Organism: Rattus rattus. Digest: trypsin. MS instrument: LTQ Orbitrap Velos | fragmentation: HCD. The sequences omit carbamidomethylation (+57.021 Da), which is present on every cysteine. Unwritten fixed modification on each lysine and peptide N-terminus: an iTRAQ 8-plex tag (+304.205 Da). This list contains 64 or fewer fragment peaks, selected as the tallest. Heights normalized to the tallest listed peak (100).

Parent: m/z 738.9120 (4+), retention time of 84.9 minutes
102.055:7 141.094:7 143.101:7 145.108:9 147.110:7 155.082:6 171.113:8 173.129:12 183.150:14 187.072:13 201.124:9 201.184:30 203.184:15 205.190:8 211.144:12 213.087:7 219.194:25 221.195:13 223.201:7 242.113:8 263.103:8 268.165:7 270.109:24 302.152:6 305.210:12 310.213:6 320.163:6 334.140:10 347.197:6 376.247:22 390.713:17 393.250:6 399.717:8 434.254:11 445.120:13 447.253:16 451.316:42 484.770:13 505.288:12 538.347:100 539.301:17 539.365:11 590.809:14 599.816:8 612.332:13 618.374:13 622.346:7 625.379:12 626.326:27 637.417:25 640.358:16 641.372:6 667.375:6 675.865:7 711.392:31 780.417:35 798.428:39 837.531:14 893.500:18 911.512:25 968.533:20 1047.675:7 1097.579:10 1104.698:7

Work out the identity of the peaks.
y1 +K = 451.316, y2 +S = 538.347, y3 +V = 637.417, y5 +VT = 837.531, y7 +PL = 1047.675, y8 +G = 1104.698, b1 +A = 376.247, b3 +YT = 640.358, b4 +A = 711.392, b5 +S = 798.428, b6 +L = 911.512, b7 +G = 968.533, b8 +E = 1097.579, b3-18 = 622.346, b5-18 = 780.417, b6-18 = 893.500, int. GP = 155.082, int. LG = 171.113, int. SL-28 = 173.129, int. PL-28 = 183.150, int. GE = 187.072, int. SL = 201.124, int. PL = 211.144, int. FD = 263.103, int. GPL = 268.165, int. FGP = 302.152, int. PLV = 310.213, int. AFD = 334.140, immonium E = 102.055, intact tag = 305.210, b3 M+1 = 641.372

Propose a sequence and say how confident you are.
  AYTASLGETAVAFDFGPLVTVSK [99%]

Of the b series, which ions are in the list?
b1, b3, b4, b5, b6, b7 and b8.